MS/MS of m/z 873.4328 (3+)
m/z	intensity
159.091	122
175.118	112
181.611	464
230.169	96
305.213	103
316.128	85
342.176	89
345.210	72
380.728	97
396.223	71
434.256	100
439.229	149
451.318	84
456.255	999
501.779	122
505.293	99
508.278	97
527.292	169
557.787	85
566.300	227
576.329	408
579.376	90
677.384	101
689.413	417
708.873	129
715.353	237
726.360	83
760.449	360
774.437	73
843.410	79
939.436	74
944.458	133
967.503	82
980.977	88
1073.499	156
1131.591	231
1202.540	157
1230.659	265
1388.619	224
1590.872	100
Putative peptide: (tmtpro)-EAALANQEVWEETQGMAPPSR, 0.99
Mods: a TMTpro tag on the N-terminus | Elemental formula: C106[13C]7H177N29[15N]2O38S | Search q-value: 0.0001 | Taxon: Homo sapiens | Order not fixed by the main ion series: N6-E8, G15-M16, P18-S20
Peaks accounted for: 159.091 immonium W; 175.118 y1; 305.213 whole tag; 316.128 internal WE; 342.176 y3-NH3; 434.256 b1; 439.229 y4-NH3; 456.255 y4; 505.293 b2; 527.292 y5; 576.329 b3; 689.413 b4; 715.353 y7; 760.449 b5; 843.410 y8; 944.458 y9; 1073.499 y10; 1131.591 b8; 1202.540 y11; 1230.659 b9; 1388.619 y12

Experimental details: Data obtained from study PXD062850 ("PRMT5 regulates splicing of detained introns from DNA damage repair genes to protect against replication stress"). The sample was obtained from Homo sapiens. Enzyme used for proteolysis: trypsin. The measurements used Orbitrap Eclipse as the mass spectrometer and HCD for fragmentation.